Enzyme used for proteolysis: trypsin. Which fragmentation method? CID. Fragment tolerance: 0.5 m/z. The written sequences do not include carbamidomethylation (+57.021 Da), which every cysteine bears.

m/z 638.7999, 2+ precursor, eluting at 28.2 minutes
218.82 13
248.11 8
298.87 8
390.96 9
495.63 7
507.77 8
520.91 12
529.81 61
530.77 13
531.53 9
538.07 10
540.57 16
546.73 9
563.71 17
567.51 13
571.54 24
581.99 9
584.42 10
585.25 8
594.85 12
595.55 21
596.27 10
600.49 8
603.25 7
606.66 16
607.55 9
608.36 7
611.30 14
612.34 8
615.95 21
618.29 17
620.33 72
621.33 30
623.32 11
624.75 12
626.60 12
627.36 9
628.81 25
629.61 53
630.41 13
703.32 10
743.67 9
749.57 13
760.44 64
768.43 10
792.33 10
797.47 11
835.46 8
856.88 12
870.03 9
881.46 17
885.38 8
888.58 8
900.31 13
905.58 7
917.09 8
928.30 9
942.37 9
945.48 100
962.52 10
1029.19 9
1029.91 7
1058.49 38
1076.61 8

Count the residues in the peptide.
11 amino acid residues.

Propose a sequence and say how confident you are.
{"SMIGQGYYETK": "99%"}

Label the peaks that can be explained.
248.11 = y2, 703.32 = y5, 760.44 = y6, 888.58 = y7, 945.48 = y8, 1058.49 = y9, 529.81 = y9^2+, 595.55 = y10^2+, 900.31 = b8, 629.61 = parent-H2O^2+

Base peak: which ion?
At m/z 945.48 the ion is y8, which denotes the last 8 residues (GQGYYETK), charge 1+.

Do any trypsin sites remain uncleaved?
It has none.

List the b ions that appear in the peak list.
b8.